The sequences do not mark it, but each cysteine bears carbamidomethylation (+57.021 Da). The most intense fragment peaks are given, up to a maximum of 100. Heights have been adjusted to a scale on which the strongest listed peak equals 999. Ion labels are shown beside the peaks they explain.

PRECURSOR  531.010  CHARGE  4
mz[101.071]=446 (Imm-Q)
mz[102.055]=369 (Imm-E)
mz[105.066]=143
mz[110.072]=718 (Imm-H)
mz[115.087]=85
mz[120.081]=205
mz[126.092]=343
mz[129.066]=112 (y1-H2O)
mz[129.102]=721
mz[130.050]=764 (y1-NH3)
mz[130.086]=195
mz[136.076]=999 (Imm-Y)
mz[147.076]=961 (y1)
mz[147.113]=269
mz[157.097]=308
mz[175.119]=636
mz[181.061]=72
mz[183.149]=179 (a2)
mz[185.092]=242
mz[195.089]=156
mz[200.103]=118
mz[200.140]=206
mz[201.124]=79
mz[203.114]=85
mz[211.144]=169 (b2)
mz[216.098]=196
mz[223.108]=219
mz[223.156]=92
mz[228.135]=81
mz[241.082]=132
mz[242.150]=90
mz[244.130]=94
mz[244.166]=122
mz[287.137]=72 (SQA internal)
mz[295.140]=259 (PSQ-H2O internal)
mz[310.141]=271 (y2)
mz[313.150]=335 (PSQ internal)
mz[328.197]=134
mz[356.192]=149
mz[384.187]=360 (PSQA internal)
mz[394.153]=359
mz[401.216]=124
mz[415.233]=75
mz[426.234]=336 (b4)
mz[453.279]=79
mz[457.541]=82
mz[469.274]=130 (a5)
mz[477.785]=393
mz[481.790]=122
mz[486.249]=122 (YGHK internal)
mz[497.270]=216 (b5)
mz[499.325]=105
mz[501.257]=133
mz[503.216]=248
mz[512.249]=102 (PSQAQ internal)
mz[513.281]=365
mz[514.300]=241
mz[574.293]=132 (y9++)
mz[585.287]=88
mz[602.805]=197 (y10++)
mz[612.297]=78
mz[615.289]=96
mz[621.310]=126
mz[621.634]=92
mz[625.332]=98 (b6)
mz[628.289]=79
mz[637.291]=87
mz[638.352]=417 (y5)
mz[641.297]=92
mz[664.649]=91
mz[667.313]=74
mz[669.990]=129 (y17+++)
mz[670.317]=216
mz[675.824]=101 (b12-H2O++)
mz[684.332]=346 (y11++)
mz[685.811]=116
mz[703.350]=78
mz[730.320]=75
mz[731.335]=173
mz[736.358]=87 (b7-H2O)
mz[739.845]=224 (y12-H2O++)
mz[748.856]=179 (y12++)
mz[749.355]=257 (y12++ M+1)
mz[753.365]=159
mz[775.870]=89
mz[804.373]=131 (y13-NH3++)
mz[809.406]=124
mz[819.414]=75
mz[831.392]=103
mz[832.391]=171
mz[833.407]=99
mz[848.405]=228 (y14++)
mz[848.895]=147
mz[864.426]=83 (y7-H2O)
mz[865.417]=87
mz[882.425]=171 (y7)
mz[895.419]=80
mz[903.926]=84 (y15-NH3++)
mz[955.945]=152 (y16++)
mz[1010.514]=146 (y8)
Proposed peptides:
1. IPSQAQEYGHKEN[+0.9840]KISYQ: 0.99
Intensity explained: 50%
Bond coverage: 13 of 17
From protein: Semenogelin-2 (SEMG2, Q02383)
Residues: 392-409
Neutral mass: 2120.011 Da
Order not fixed by the main ion series: S3-Q4, E12-N13, K14-S16

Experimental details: Sampled organism(s): Homo sapiens. Sample conditions: material: ejaculated spermatozoa. The peptide ions were fragmented by HCD.